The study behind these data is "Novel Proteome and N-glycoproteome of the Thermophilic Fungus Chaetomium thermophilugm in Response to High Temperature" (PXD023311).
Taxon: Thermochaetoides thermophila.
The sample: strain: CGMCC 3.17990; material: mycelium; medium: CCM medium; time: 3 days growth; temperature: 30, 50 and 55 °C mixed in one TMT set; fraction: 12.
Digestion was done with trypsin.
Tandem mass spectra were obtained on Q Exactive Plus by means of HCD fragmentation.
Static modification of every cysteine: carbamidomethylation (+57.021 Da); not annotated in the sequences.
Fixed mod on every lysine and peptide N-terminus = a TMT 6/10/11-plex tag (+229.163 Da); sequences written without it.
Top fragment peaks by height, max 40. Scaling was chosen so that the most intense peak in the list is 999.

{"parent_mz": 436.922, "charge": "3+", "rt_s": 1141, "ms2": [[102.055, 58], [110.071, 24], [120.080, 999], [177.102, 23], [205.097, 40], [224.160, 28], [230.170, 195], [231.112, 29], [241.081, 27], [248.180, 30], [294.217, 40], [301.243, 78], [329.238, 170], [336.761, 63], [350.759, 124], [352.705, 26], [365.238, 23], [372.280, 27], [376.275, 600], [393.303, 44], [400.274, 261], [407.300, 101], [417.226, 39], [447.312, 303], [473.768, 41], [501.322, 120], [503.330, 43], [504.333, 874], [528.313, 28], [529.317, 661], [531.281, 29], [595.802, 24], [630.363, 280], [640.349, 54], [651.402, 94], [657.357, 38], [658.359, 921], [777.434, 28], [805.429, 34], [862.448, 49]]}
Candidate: VAEEFGAK
Conf.: almost certain
Could also be: none
Modifications: only the fixed ones
Formula: C54[13C]8H99N11[15N]2O17
Share of listed intensity explained: 88%
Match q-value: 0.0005
Protein match: Glutamine synthetase (CTHT_0062540, G0SE59)
Position in protein: 229-236
Organism: Chaetomium thermophilum
Order taken from the database: none
Peaks accounted for: imm. E at 102.055, imm. F at 120.080, int FG-CO at 177.102, int FG at 205.097, y2++ at 224.160, cleaved tag at 230.170, a1 at 301.243, b1 at 329.238, a2 at 372.280, y1 at 376.275, b2 at 400.274, y2 at 447.312, a3 at 501.322, y3 at 504.333, b3 at 529.317, a4 at 630.363, b4-H2O at 640.349, y4 at 651.402, b4 at 658.359, a5 at 777.434, b5 at 805.429, b6 at 862.448